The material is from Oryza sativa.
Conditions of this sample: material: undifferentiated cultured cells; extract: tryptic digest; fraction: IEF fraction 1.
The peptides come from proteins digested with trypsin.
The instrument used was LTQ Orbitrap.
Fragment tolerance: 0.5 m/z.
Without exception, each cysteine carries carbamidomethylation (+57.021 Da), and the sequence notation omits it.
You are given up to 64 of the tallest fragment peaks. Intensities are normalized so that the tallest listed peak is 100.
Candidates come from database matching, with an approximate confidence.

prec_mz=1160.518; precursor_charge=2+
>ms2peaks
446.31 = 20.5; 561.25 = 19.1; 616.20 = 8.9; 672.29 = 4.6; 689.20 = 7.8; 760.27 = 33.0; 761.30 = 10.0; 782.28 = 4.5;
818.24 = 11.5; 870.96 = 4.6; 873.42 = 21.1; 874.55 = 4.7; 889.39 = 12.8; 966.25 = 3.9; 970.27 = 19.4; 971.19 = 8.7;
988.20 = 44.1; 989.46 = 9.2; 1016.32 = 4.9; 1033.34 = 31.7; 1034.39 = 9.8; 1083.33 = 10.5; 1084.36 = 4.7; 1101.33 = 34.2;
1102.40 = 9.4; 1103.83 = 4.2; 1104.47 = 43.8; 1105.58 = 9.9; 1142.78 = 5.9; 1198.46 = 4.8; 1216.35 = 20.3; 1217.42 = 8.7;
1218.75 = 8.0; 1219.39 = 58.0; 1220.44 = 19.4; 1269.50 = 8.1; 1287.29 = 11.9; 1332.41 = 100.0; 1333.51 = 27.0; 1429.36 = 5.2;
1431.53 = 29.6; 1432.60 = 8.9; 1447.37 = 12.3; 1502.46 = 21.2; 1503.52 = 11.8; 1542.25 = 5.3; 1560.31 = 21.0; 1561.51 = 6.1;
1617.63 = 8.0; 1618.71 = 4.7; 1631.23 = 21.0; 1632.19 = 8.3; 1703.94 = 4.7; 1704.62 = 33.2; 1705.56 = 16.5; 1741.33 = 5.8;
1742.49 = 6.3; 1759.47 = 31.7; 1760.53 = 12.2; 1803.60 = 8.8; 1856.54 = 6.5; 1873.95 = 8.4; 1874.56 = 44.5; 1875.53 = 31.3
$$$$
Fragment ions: 446.31 is y4, 561.25 is y5, 689.20 is y6, 760.27 is y7, 873.42 is y8, 1033.34 is y9, 1104.47 is y10, 1219.39 is y11, 1332.41 is y12, 1431.53 is y13, 1502.46 is y14, 1617.63 is y15, 1704.62 is y16, 1803.60 is y17, 966.25 is y18^2+, 1103.83 is y20^2+, 616.20 is b5, 818.24 is b7, 889.39 is b8, 988.20 is b9, 1101.33 is b10, 1216.35 is b11, 1287.29 is b12, 1447.37 is b13, 1560.31 is b14, 1759.47 is b16, 1874.56 is b17, 672.29 is y6-NH3, 1016.32 is y9-NH3, 970.27 is b9-H2O, 1083.33 is b10-H2O, 1198.46 is b11-H2O, 1269.50 is b12-H2O, 1429.36 is b13-H2O, 1856.54 is b17-H2O, 761.30 is y7 isotope, 874.55 is y8 isotope, 1034.39 is y9 isotope, 1102.40 is b10 isotope, 1105.58 is y10 isotope, 1217.42 is b11 isotope, 1220.44 is y11 isotope, 1333.51 is y12 isotope, 1432.60 is y13 isotope, 1503.52 is y14 isotope, 1618.71 is y15 isotope, 1705.56 is y16 isotope, 1760.53 is b16 isotope, 1875.53 is b17 isotope
Match: LCDQVSDAVLDACLAQDPDSK
Conf.: firm, 99%
PTMs: only the fixed ones
Theoretical neutral mass: 2319.0359 Da
Cleavages seen: 16 of 20
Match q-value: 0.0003
Residues whose order the peaks leave open: C2-D3, P18-K21